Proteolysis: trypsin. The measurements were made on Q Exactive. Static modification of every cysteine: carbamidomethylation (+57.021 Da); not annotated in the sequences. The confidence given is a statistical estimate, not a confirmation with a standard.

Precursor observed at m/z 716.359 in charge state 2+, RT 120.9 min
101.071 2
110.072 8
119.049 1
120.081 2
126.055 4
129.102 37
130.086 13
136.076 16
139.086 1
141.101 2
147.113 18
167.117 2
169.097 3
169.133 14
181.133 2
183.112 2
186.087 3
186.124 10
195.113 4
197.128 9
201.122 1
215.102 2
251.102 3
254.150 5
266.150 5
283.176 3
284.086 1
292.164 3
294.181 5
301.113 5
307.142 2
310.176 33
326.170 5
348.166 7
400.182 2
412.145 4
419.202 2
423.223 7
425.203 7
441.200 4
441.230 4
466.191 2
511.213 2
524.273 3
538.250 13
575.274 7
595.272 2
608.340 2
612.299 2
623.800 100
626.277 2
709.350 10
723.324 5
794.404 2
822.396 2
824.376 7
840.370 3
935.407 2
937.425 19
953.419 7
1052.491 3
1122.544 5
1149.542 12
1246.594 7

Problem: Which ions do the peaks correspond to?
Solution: y11++ 623.80 | y1-H2O 129.10 | y2 310.18 | y1 147.11 | imm(Y) 136.08 | internal-PV-CO 169.13 | internal-PPVEN(deam) 538.25 | y1-NH3 130.09 | y10 1149.54 | y6 709.35 | b2 186.12 | internal-PV 197.13 | y11 1246.59 | internal-PPVE 423.22 | y7 824.38 | y3 425.20 | y10++ 575.27 | y8 953.42 | b3-NH3 266.15 | internal-PPV 294.18 | internal-PVE 326.17 | internal-N(deam)GQ 301.11 | b11 1122.54 | internal-PVEN(deam) 441.20 | internal-PP 195.11 | y9 1052.49 | b2-NH3 169.10 | y4 524.27 | internal-GQ 186.09 | y2-H2O 292.16 | b3 283.18 | internal-N(deam)GQV 400.18 | imm(Q) 101.07 | internal-PVEN(deam)GQ 626.28 | internal-VD 215.10 | y8-H2O 935.41 | internal-PPVEN(deam)G 595.27 | internal-PP-CO 167.12 | b6 608.34

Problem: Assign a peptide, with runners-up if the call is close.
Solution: GKPPVEN(deam)GQVDYK
Certainty: near certain
Could also be: none

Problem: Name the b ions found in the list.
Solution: b2, b3, b6 and b11.

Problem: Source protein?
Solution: Bm2632, isoform a (Bm1_40180, A0A0J9Y321), residues 141 to 153 (not unique: other genes encoding it, 1).

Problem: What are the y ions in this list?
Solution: y1, y2, y3, y4, y6, y7, y8, y9, y10 and y11.